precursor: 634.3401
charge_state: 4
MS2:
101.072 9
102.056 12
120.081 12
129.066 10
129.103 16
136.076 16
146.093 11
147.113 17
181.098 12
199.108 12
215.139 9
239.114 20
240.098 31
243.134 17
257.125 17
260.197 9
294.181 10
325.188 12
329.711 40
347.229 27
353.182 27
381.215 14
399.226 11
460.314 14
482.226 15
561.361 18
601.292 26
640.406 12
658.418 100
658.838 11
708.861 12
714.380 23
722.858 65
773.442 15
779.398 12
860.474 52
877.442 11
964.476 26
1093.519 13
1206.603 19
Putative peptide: QQLESYISRVEEIVSDPTLSLK
Estimated probability: 0.90
Modified residues: none; Formula: C111H184N28O39; Calculated mass: 2533.3275 Da; Matched intensity: 74%; Bonds covered: 9 of 21; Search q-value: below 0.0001; Organism: Neurospora crassa; Order not shown by the fragments: L3-V14
Identified fragments:
147.113  y1
260.197  y2
347.229  y3
460.314  y4
561.361  y5
658.418  y6
329.711  y6 2+
773.442  y7
860.474  y8
257.125  b2
129.103  y1-H2O
640.406  y6-H2O
239.114  b2-H2O
240.098  b2-NH3
353.182  b3-NH3
482.226  b4-NH3
722.858  b12-H2O 2+
779.398  b13-H2O 2+
101.072  a1
181.098  int PT-H2O
199.108  int PT
215.139  int TL
243.134  int LE
399.226  int PTLS
102.056  immonium E
136.076  immonium Y

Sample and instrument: The sample comes from Neurospora crassa. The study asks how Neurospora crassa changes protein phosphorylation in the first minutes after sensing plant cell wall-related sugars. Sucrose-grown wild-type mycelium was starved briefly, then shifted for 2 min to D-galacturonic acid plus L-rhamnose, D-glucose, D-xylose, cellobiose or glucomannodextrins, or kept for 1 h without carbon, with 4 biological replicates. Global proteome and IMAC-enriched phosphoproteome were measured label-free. Experimental condition: strain: FGSC 2489; genotype: wild type; medium: Vogel's salts, pre-grown on 2% sucrose; treatment: D-galacturonic acid + L-rhamnose; dose: 1 mM each; time: 2 minute. Digestion enzyme: trypsin. Instrument | Q Exactive.